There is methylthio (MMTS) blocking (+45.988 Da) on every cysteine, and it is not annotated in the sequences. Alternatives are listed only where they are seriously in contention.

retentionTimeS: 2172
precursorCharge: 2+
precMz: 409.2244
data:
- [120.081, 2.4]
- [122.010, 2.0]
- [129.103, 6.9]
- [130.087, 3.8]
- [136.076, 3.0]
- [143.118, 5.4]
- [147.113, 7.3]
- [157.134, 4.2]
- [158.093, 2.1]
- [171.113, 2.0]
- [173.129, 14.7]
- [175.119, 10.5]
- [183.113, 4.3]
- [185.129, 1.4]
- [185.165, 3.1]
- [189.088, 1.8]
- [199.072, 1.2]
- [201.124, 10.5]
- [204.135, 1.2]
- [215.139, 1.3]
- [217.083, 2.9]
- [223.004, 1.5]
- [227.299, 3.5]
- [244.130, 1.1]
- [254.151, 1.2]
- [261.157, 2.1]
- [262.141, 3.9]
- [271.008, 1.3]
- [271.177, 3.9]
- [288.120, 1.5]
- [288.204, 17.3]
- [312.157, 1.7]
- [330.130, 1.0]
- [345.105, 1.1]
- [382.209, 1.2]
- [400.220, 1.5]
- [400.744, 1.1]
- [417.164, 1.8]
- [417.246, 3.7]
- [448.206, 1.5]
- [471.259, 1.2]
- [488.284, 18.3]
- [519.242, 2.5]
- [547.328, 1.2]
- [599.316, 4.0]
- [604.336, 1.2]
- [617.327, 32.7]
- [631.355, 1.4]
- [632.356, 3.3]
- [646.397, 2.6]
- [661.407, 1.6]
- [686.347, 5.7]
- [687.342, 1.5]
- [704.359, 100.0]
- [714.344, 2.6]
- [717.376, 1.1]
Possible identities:
* ISEAEIR	90%
* LSEAELR	5%
PTMs: none
Theoretical neutral mass: 816.4341 Da
Precursor mass error: +0.1 ppm
Share of listed intensity explained: 75%
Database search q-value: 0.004
Precursor neutral mass: 816.434 Da
Order taken from the database: none
Annotation (first sequence): 158.093 y1-NH3, 173.129 a2, 175.119 y1, 183.113 b2-H2O, 189.088 int(SE-CO), 199.072 int(SE-H2O), 201.124 b2, 217.083 int(SE), 271.177 y2-NH3, 288.120 int(SEA), 288.204 y2, 312.157 b3-H2O, 330.130 int(EAE), 400.220 prec-H2O++, 417.164 int(SEAE), 417.246 y3, 471.259 y4-NH3, 488.284 y4, 599.316 y5-H2O, 617.327 y5, 686.347 y6-H2O, 704.359 y6

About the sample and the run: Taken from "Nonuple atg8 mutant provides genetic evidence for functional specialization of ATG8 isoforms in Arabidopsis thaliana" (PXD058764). Species: Arabidopsis thaliana. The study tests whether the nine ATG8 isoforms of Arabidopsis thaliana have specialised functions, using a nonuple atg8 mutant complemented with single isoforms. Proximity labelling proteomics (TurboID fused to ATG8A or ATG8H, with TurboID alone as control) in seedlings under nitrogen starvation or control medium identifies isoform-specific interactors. Experimental condition: strain: Col-0; material: seedlings, 7-day-old; extract: streptavidin pull-down of biotinylated proteins, on-bead trypsin digest. For digestion, trypsin was used. Spectra from Orbitrap Exploris 480, fragmentation method HCD.